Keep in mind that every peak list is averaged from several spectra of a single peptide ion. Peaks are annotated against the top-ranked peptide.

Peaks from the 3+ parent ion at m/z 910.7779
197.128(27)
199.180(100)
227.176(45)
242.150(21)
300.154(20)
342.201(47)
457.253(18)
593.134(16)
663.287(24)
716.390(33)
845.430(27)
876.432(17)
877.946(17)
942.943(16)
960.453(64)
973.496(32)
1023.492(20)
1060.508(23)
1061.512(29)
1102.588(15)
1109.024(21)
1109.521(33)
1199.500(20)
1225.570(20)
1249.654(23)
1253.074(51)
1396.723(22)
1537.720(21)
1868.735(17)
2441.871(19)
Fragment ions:
199.180: a2
227.176: b2
300.154: int IDA
342.201: b3
716.390: y7
845.430: y8
973.496: y10
1060.508: y11
1061.512: y11 isotope
1102.588: b10
1109.024: y20 2+
1109.521: y20 2+ isotope
1249.654: b11
1396.723: b12
First choice: LIDATFADRVFFC[Carbamidomethyl]NSGAEANEAALK
Chance of being right: 0.90
Alternatives: none
Calculated monoisotopic mass: 2729.3119 Da
Matched intensity: 55%
Protein: Succinylornithine transaminase (astC, P77581)
Species: Escherichia coli
Residues whose order the peaks leave open: A4-T5, F6-V10, C13-N14, G16-A17, A19-K25

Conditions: The sample was sourced from Escherichia coli. Fragmented by HCD.